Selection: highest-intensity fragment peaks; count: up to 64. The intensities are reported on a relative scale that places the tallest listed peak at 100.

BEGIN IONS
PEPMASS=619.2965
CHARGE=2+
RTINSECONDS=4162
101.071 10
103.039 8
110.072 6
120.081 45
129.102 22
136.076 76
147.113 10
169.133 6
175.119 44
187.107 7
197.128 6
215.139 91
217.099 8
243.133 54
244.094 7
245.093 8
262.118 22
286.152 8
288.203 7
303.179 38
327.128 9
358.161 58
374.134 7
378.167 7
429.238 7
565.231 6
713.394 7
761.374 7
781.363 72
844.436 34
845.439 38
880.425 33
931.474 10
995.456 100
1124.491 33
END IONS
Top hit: IEDVYWEQR (high)
Share of listed intensity explained: 68%; Bond coverage: 6 of 8
Matched peaks:
m/z 101.071: imm(Q)
m/z 136.076: imm(Y)
m/z 175.119: y1
m/z 215.139: a2
m/z 243.133: b2
m/z 286.152: y2-NH3
m/z 303.179: y2
m/z 358.161: b3
m/z 378.167: int. DVY
m/z 781.363: y5
m/z 880.425: y6
m/z 995.456: y7
m/z 1124.491: y8

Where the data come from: The peptides result from digestion with trypsin. The measurements used Q Exactive HF as the mass spectrometer and HCD for fragmentation.